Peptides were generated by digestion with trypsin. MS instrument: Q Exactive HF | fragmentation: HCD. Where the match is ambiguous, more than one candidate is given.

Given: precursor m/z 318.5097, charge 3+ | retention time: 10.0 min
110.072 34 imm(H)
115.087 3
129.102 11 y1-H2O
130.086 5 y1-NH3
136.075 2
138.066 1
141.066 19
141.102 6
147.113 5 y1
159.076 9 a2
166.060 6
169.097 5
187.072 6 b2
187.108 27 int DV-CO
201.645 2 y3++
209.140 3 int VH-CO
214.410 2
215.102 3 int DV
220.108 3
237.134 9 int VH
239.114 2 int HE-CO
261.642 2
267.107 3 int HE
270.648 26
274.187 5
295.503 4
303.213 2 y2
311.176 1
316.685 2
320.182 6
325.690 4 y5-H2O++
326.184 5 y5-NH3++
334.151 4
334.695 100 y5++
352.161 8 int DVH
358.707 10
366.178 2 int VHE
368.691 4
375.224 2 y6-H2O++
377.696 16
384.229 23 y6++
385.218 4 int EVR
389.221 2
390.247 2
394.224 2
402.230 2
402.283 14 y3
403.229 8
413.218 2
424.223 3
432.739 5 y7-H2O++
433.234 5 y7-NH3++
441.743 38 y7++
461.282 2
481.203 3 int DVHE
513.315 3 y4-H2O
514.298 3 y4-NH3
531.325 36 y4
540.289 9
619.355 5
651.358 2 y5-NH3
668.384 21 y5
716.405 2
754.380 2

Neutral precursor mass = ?
Result 952.507 Da; calc: (m/z − 1.00728) × 3.

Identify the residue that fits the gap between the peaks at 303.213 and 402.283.
The gap equals 99.070 and corresponds to valine (V), which has a residue mass of 99.068.

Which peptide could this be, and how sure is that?
ADVHEVRK
Chance of being right: 99%

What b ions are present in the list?
b2.

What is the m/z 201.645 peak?
You are looking at y3++ at m/z 201.645, which corresponds to the last 3 residues (VRK), charge 2+.